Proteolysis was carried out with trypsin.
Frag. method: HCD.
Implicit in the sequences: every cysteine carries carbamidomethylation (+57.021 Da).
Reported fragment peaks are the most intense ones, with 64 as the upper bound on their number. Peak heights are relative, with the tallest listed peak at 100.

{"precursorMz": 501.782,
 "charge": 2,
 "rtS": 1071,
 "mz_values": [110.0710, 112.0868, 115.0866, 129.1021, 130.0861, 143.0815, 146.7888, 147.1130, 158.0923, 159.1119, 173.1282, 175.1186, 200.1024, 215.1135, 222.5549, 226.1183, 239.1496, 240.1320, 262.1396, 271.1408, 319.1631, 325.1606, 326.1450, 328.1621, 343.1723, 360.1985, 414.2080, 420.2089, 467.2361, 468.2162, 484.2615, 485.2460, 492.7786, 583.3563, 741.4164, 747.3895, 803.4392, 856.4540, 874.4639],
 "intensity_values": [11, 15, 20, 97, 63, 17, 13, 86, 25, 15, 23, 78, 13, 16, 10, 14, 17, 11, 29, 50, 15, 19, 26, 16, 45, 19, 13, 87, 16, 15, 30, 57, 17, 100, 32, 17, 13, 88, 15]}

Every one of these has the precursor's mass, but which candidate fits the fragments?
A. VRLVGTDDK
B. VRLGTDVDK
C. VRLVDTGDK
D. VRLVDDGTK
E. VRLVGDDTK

C, sequence VRLVDTGDK. The matched b and y ions number 5 for A, 5 for B, 7 for C, 5 for D and 3 for E.

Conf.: firm
Matched peaks: 147.1130: y1, 262.1396: y2, 319.1631: y3, 420.2089: y4, 747.3895: y7, 583.3563: b5, 856.4540: b8, 129.1021: y1-18, 130.0861: y1-17, 239.1496: b2-17, 492.7786: precursor-18^2, 112.0868: Imm-R-17